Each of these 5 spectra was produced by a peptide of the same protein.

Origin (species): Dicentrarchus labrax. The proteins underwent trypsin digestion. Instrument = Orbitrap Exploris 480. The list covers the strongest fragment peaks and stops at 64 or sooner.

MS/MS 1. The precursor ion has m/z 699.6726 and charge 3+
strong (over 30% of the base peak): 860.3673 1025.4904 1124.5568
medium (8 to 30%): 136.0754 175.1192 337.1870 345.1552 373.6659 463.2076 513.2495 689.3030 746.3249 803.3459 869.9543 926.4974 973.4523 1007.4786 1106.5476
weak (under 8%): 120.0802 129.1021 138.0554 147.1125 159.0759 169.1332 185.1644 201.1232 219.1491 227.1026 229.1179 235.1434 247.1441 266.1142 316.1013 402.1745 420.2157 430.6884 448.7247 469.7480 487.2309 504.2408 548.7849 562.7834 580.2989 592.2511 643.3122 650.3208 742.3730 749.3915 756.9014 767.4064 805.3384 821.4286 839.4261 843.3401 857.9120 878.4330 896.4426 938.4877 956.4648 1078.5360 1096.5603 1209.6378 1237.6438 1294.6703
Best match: EGPVERVEEVIGGGPEC[Carbamidomethyl]QR
Confidence in the match: high
Marked peaks: 159.0759 [a2]; 175.1192 [y1]; 201.1232 [int. VE-CO]; 227.1026 [int. PE]; 229.1179 [int. VE]; 266.1142 [b3-H2O]; 345.1552 [y5++]; 373.6659 [y6++]; 402.1745 [y7++]; 430.6884 [y8++]; 448.7247 [b8++]; 463.2076 [y3]; 487.2309 [y9++]; 504.2408 [b9-H2O++]; 513.2495 [b9++]; 562.7834 [b10++]; 592.2511 [y4]; 650.3208 [b6-H2O]; 689.3030 [y5]; 746.3249 [y6]; 749.3915 [b7-H2O]; 767.4064 [b7]; 803.3459 [y7]; 843.3401 [y8-NH3]; 857.9120 [y15++]; 860.3673 [y8]; 878.4330 [b8-H2O]; 896.4426 [b8]; 973.4523 [y9]; 1007.4786 [b9-H2O]; 1025.4904 [b9]; 1096.5603 [a10]; 1106.5476 [b10-H2O]; 1124.5568 [b10]; 1237.6438 [b11]; 1294.6703 [b12]

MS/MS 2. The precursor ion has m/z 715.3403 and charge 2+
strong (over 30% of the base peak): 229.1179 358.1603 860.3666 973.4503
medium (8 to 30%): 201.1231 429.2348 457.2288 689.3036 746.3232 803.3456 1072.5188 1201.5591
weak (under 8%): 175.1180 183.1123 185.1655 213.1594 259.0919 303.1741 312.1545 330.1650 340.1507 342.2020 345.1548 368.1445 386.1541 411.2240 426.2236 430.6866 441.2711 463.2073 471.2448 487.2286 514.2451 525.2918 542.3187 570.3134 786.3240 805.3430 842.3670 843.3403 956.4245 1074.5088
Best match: VEEVIGGGPEC[Carbamidomethyl]QR
Confidence in the match: high
Marked peaks: 175.1180 [y1]; 185.1655 [int. VI-CO]; 201.1231 [a2]; 213.1594 [int. VI]; 229.1179 [b2]; 259.0919 [int. EE]; 303.1741 [y2]; 330.1650 [a3]; 340.1507 [b3-H2O]; 342.2020 [int. EVI]; 358.1603 [b3]; 429.2348 [a4]; 430.6866 [y8++]; 457.2288 [b4]; 463.2073 [y3]; 471.2448 [int. EEVI]; 487.2286 [y9++]; 542.3187 [a5]; 570.3134 [b5]; 689.3036 [y5]; 746.3232 [y6]; 786.3240 [y7-NH3]; 803.3456 [y7]; 843.3403 [y8-NH3]; 860.3666 [y8]; 956.4245 [y9-NH3]; 973.4503 [y9]; 1072.5188 [y10]; 1201.5591 [y11]

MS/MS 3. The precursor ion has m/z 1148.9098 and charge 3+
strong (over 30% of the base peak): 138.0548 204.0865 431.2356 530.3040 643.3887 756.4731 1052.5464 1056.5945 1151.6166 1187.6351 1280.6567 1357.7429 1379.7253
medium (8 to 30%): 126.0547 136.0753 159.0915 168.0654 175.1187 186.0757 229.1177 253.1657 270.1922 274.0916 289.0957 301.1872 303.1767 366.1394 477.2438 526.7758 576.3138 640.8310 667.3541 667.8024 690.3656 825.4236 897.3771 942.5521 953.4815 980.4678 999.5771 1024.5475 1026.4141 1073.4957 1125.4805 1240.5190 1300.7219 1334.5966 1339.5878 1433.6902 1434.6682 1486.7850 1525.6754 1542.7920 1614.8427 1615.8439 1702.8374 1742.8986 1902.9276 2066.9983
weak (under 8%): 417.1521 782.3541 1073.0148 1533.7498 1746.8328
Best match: IRPGGADSAQVVEVYC[Carbamidomethyl]QQEGLMGGWLLVQQR
Confidence in the match: high
Marked peaks: 136.0753 [imm Y]; 159.0915 [imm W]; 175.1187 [y1]; 229.1177 [int. VE]; 253.1657 [b2-NH3]; 270.1922 [b2]; 289.0957 [int. C[Carbamidomethyl]Q]; 303.1767 [y2]; 417.1521 [int. C[Carbamidomethyl]QQ]; 431.2356 [y3]; 477.2438 [b10++]; 526.7758 [b11++]; 530.3040 [y4]; 576.3138 [b12++]; 640.8310 [b13++]; 643.3887 [y5]; 667.3541 [b7]; 690.3656 [b14++]; 756.4731 [y6]; 825.4236 [b9]; 942.5521 [y7]; 953.4815 [b10]; 999.5771 [y8]; 1024.5475 [a11]; 1052.5464 [b11]; 1056.5945 [y9]; 1073.0148 [b20++]; 1151.6166 [b12]; 1187.6351 [y10]; 1280.6567 [b13]; 1300.7219 [y11]; 1357.7429 [y12]; 1379.7253 [b14]; 1486.7850 [y13]; 1542.7920 [b15]; 1614.8427 [y14]; 1615.8439 [y14 M+1]; 1702.8374 [b16]; 1742.8986 [y15]; 1902.9276 [y16]
Probably mixed in: ILAYYHTNDNEVVSDSVWVDVEDSC[Carbamidomethyl]MGSLK [z=3] - 782.3541 [y7]; 897.3771 [y8]; 1240.5190 [y11]; 1334.5966 [b11]; 1339.5878 [y12]; 1525.6754 [y13]

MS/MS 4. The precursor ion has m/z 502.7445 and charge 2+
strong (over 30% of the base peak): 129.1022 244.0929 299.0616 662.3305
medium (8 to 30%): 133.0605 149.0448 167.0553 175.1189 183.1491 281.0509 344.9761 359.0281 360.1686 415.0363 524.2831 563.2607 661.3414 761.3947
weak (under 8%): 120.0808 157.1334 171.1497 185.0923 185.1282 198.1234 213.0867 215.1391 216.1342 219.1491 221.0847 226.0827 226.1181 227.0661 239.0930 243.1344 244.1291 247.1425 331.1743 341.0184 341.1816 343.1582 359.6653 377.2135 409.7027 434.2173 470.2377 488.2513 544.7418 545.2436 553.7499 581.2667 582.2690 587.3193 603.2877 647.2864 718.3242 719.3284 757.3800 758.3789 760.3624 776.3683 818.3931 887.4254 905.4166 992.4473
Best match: DQVVEMQR
Confidence in the match: high
Marked peaks: 175.1189 [y1]; 226.0827 [b2-H2O]; 227.0661 [b2-NH3]; 244.0929 [b2]; 343.1582 [b3]; 434.2173 [y3]; 563.2607 [y4]; 662.3305 [y5]; 761.3947 [y6]

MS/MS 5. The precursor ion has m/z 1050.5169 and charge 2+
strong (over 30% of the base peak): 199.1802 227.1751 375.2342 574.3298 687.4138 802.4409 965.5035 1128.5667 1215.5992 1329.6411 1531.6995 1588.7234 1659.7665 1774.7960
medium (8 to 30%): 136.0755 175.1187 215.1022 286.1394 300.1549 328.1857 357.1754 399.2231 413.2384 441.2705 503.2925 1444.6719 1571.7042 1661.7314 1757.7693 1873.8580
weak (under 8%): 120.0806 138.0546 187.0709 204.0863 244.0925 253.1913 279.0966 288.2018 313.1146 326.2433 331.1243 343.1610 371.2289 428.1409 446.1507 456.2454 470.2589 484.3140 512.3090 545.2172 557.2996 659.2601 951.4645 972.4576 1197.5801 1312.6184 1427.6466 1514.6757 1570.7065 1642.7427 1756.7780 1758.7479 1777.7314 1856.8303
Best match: LIVDAGSDNSYYDLAQSLR
Confidence in the match: high
Marked peaks: 136.0755 [imm Y]; 175.1187 [y1]; 187.0709 [int. DA]; 199.1802 [a2]; 215.1022 [int. VD]; 227.1751 [b2]; 244.0925 [int. DAG]; 279.0966 [int. YD]; 286.1394 [int. VDA]; 288.2018 [y2]; 300.1549 [int. DLA]; 326.2433 [b3]; 328.1857 [int. IVD]; 331.1243 [int. DAGS]; 343.1610 [int. VDAG]; 375.2342 [y3]; 399.2231 [int. IVDA]; 441.2705 [b4]; 484.3140 [a5]; 503.2925 [y4]; 512.3090 [b5]; 557.2996 [y5-NH3]; 574.3298 [y5]; 687.4138 [y6]; 802.4409 [y7]; 965.5035 [y8]; 972.4576 [b10]; 1128.5667 [y9]; 1197.5801 [y10-H2O]; 1215.5992 [y10]; 1312.6184 [y11-NH3]; 1329.6411 [y11]; 1427.6466 [y12-NH3]; 1444.6719 [y12]; 1514.6757 [y13-NH3]; 1531.6995 [y13]; 1570.7065 [y14-H2O]; 1571.7042 [y14-NH3]; 1588.7234 [y14]; 1642.7427 [y15-NH3]; 1659.7665 [y15]; 1756.7780 [y16-H2O]; 1757.7693 [y16-NH3]; 1774.7960 [y16]; 1856.8303 [y17-NH3]; 1873.8580 [y17]

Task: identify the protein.
Fibrinogen C-terminal domain-containing protein (fga, A0A8C4DM08).

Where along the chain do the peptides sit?
LIVDAGSDNSYYDLAQSLR (111-129), DQVVEMQR (155-162), EGPVERVEEVIGGGPECQR (352-370), VEEVIGGGPECQR (358-370), IRPGGADSAQVVEVYCQQEGLMGGWLLVQQR (480-510).

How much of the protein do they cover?
11%, that is 77 of 696 residues.